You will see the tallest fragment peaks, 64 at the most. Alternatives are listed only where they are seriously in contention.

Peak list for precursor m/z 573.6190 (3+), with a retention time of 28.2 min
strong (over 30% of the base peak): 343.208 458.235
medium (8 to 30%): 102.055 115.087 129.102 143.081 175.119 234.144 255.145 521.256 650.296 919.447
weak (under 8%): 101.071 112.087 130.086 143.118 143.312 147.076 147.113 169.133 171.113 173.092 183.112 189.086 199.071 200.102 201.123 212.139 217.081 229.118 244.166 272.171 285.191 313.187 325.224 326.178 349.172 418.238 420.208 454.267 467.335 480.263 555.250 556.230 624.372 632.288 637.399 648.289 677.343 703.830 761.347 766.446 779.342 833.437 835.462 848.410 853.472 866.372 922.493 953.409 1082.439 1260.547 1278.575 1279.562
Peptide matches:
  AAGIKPVESSEETADSK (prob. 99%)
Precursor mass error: -1.1 ppm
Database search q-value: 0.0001
Protein's organism: Marchantia polymorpha
Peak annotations:
102.055	immonium E
115.087	a2
129.102	y1-18
130.086	y1-17
143.081	b2
147.113	y1
200.102	b3
212.139	b5-18^2
234.144	y2
285.191	a4
313.187	b4
325.224	int KPV
349.172	y3
418.238	b9-18^2
420.208	y4
454.267	int KPVE
521.256	y5
632.288	y6-18
637.399	b7
650.296	y6
703.830	y13^2
766.446	b8
779.342	y7
835.462	b9-18
853.472	b9
866.372	y8
922.493	b10-18
953.409	y9
1082.439	y10
1260.547	y12-18
1278.575	y12

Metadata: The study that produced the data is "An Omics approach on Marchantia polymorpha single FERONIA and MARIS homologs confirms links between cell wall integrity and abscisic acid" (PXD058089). The origin of the sample is Marchantia polymorpha. The sample: run type: fraction series; material: thallus with rhizoids; pooled conditions: Tak-1, Tak-2, Mpfer-1, Mpmri-1; extract: strong cation exchange fractionation; fraction: SCX fraction 5. Proteolysis: trypsin. The instrument was Q Exactive Plus, and the fragmentation method was HCD.